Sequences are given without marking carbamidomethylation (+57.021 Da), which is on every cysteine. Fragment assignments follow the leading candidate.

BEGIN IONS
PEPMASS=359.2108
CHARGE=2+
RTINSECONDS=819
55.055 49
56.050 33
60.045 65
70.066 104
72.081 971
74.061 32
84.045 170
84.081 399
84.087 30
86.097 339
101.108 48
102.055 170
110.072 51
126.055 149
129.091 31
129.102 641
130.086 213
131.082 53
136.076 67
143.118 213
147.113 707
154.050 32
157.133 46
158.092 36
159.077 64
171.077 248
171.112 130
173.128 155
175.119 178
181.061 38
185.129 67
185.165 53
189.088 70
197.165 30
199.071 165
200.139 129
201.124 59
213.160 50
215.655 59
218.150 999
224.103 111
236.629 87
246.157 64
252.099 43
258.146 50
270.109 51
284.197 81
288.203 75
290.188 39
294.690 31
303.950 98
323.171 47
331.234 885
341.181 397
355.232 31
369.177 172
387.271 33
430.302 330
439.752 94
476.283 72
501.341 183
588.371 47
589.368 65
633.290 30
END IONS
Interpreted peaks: 147.113 y1 +K | 218.150 y2 +A | 331.234 y3 +I | 430.302 y4 +V | 215.655 y4^2 | 501.341 y5 +A | 588.371 y6 +S | 294.690 y6^2 | 129.102 y1-H2O | 130.086 y1-NH3 | 200.139 y2-H2O | 201.124 y2-NH3 | 199.071 b2-H2O | 270.109 b3-H2O | 369.177 b4-H2O | 102.055 a1 | 189.088 a2 | 131.082 int(SA-CO) | 143.118 int(AV-CO) | 157.133 int(IA-CO) | 159.077 int(SA) | 171.112 int(AV) | 185.129 int(IA) | 185.165 int(VI-CO) | 213.160 int(VI) | 258.146 int(SAV) | 284.197 int(AVI) | 355.232 int(AVIA) | 60.045 imm. S | 72.081 imm. V | 84.045 imm. E-H2O | 84.081 imm. K-NH3 | 86.097 imm. L/I | 101.108 imm. K
Peptide: ESAVIAK
Reliability: secure
Could also be: nothing close
Chemical formula: C31H56N8O11
Calculated mass: 716.4069 Da
Precursor mass error: +0.3 ppm
Share of listed intensity explained: 75%
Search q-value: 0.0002
From protein: Myosin-binding protein C, slow-type (Mybpc1, A0A571BEN1)
Taxon: Mus musculus
Order not fixed by the main ion series: none

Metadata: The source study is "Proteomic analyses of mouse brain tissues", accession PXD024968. organism=Mus musculus. Proteolysis was carried out with trypsin. Spectra from Q Exactive HF, fragmentation method HCD.